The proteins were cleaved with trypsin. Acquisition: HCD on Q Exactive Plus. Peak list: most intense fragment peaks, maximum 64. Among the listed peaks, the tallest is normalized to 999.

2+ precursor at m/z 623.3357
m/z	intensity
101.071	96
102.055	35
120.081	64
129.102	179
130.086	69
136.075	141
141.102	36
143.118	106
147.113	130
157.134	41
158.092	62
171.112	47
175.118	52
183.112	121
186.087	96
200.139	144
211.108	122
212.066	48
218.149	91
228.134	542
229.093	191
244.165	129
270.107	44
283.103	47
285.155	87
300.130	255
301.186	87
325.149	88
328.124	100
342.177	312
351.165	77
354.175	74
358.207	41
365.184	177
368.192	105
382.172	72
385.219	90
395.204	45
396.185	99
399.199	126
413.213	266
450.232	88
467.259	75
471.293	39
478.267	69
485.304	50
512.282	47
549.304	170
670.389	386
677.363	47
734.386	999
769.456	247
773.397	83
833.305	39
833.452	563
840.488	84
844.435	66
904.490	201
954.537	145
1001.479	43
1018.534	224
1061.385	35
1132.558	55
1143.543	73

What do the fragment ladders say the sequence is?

From precursor m/z 623.3357 and charge 2+, the neutral mass comes to 1244.657 Da.

y ladder, read from the C-terminal end, beginning with water plus a proton (19.018):
y1 147.113: +128.095 = K
y2 218.149: +71.036 = A
y3 365.184: +147.035 = M(+15.99)
y4 478.267: +113.083 = L/I
y5 549.304: +71.037 = A
y6 677.363: +128.059 = Q
y7 734.386: +57.023 = G
y8 833.452: +99.066 = V
y9 904.490: +71.038 = A
y10 1018.534: +114.044 = N
From the last y ion to the whole peptide (MH+): 227.13 = maybe A + R, or L/I + N, or Q + V; order not shown

b series read N-terminus first; origin at a proton (1.007):
b2 228.134: +227.127 = maybe A + R, or L/I + N, or Q + V; order not shown
b3 342.177: +114.043 = N
b4 413.213: +71.036 = A
b5 512.282: +99.069 = V

What the steps support is (227.127 Da)NAVGQALM(ox)AK; they leave the rest open. Any L could be I.

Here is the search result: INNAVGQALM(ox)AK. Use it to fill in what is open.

- IN: calculated 227.127, observed 227.127
Total: 1244.655 Da calculated, 1244.657 Da from the precursor.

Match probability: 0.99
Fragment ions:
101.071: imm(Q)
129.102: y1-H2O
130.086: y1-NH3
143.118: internal-AV-CO
147.113: y1
158.092: internal-NA-CO
171.112: internal-AV
186.087: internal-NA
200.139: a2
211.108: b2-NH3
218.149: y2
228.134: b2
229.093: internal-NN
285.155: internal-NAV
300.130: internal-NNA
301.186: y3-CH4SO
325.149: b3-NH3
342.177: b3
365.184: y3
385.219: a4
395.204: b4-H2O
396.185: b4-NH3
399.199: internal-NNAV
413.213: b4
478.267: y4
485.304: y5-CH4SO
512.282: b5
549.304: y5
670.389: y7-CH4SO
677.363: y6
734.386: y7
769.456: y8-CH4SO
833.452: y8
840.488: y9-CH4SO
904.490: y9
954.537: y10-CH4SO
1018.534: y10